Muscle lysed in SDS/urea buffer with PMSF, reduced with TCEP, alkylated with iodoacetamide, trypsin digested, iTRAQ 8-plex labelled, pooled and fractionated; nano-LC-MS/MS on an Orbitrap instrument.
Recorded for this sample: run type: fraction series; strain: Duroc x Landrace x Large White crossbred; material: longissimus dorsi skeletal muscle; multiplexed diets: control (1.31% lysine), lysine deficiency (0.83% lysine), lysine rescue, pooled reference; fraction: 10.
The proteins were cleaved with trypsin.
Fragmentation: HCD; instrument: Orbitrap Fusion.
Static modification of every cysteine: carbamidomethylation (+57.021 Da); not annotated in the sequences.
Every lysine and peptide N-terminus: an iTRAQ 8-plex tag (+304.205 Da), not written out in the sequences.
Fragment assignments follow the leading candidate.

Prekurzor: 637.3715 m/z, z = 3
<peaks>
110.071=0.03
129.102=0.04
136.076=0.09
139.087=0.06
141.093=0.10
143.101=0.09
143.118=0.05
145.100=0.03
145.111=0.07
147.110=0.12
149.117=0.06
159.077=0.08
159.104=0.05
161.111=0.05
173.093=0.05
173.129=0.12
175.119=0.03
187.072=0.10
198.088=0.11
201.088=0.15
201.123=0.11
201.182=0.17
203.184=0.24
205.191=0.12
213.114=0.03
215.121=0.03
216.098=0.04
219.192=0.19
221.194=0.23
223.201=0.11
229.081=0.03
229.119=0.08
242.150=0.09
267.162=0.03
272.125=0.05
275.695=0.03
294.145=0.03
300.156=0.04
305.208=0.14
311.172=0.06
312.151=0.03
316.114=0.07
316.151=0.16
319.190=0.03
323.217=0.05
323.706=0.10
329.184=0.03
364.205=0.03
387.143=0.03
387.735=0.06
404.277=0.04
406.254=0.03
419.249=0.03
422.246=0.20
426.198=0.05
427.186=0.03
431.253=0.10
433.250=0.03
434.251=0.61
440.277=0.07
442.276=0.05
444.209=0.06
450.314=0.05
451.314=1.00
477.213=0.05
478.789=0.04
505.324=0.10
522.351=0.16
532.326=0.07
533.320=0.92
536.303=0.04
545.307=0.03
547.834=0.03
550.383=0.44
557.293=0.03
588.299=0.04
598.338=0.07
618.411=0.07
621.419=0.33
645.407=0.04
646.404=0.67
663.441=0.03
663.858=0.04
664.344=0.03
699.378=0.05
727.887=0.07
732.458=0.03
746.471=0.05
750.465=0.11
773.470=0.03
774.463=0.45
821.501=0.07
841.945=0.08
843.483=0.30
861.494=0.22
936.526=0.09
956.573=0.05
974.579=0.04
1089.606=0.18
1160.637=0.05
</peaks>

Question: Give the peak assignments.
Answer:
  451.314 y1 +K
  550.383 y2 +V
  275.695 y2++
  621.419 y3 +A
  750.465 y4 +E
  821.501 y5 +A
  936.526 y6 +D
  434.251 b1 +E
  533.320 b2 +V
  646.404 b3 +L
  774.463 b4 +Q
  861.494 b5 +S
  974.579 b6 +L
  1089.606 b7 +D
  1160.637 b8 +A
  732.458 y4-H2O
  843.483 b5-H2O
  956.573 b6-H2O
  406.254 a1
  505.324 a2
  618.411 a3
  746.471 a4
  159.077 internal-DA-CO
  173.093 internal-AE-CO
  173.129 internal-SL-CO
  187.072 internal-DA
  198.088 internal-QS-H2O
  201.088 internal-AE
  201.123 internal-SL
  216.098 internal-QS
  229.119 internal-LD
  242.150 internal-LQ
  272.125 internal-AEA
  300.156 internal-LDA
  316.114 internal-DAE
  316.151 internal-SLD
  444.209 internal-QSLD

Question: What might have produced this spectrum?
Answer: EVLQSLDAEAVK
Match confidence: 99%
Runners-up: -

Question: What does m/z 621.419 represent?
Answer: Ion: y3. m/z: 621.419. Corresponds to the last 3 residues (AVK), charge 1+.